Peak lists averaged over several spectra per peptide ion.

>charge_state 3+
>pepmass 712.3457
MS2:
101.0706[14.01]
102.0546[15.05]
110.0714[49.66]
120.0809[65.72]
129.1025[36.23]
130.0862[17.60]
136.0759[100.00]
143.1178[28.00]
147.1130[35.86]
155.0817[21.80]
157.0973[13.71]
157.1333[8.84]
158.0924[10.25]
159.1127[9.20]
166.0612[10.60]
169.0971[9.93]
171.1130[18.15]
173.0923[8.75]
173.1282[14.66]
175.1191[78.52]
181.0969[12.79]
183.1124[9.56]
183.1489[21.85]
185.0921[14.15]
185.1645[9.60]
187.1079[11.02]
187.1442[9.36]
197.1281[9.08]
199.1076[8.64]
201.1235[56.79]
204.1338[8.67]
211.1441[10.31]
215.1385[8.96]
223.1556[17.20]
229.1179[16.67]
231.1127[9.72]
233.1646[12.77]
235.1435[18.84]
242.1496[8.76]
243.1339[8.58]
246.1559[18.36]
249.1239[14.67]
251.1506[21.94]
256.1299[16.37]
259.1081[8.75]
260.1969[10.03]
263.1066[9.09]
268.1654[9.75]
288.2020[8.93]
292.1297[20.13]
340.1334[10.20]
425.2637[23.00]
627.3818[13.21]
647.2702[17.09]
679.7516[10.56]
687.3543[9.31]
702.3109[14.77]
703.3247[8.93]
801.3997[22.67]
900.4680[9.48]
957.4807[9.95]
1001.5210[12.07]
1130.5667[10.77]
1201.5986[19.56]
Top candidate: DIYQM(+15.99)PGIAETVNFDHIR
Estimated probability: 99%
Could also be: n/a
Mods: oxidation on M5; Elemental formula: C94H143N25O30S; Explained intensity: 57%; Cleavages seen: 10 of 17; Organism: Escherichia coli
Fragment matches:
101.0706: immonium Q
102.0546: immonium E
110.0714: immonium H
120.0809: immonium F
136.0759: immonium Y
143.1178: internal GI-CO
155.0817: internal PG
158.0924: y1-NH3
171.1130: internal GI
175.1191: y1
201.1235: a2
223.1556: internal HI-CO
229.1179: b2
242.1496: internal GIA
251.1506: internal HI
263.1066: internal FD
268.1654: internal PGI
288.2020: y2
292.1297: internal YQ
425.2637: y3
687.3543: y5
801.3997: y6
900.4680: y7
1001.5210: y8
1130.5667: y9
1201.5986: y10

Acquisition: The sample originates from Escherichia coli. The experiment used HCD for fragmentation.